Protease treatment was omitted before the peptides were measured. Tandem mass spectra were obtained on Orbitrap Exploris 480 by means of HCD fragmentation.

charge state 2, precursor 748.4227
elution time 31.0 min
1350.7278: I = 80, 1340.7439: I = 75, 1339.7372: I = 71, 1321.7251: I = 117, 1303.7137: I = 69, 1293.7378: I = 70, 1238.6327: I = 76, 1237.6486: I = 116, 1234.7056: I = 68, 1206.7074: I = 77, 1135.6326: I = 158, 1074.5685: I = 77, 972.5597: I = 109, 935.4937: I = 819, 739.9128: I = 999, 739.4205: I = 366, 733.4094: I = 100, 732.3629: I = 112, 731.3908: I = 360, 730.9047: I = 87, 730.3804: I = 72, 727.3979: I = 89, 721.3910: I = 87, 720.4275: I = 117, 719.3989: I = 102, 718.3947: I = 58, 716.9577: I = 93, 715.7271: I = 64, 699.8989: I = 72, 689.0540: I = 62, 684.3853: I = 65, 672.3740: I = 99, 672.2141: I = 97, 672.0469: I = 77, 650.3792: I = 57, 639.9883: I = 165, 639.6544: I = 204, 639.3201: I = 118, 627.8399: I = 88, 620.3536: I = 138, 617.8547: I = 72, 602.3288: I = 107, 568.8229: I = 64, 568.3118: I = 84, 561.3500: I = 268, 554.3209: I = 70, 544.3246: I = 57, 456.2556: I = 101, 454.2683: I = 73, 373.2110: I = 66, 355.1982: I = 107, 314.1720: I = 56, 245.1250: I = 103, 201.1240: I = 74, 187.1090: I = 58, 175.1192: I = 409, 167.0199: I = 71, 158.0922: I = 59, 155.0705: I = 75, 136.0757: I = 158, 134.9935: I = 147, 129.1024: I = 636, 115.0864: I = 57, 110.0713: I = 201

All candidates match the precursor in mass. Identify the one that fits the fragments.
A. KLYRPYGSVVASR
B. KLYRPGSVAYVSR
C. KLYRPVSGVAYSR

KLYRPGSVAYVSR, choice B.

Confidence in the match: secure
Fragment assignments:
136.0757: immonium Y
158.0922: y1-NH3
175.1192: y1
187.1090: int. SV
245.1250: y2-NH3
544.3246: b4-NH3
561.3500: b4
568.3118: b10++
617.8547: b11++
627.8399: y11++
684.3853: y12++
739.4205: precursor-H2O++
739.9128: precursor-NH3++
935.4937: y9
972.5597: b9
1074.5685: y10-NH3
1135.6326: b10
1206.7074: a11
1234.7056: b11
1237.6486: y11-NH3
1293.7378: a12
1303.7137: b12-H2O
1321.7251: b12
1350.7278: y12-NH3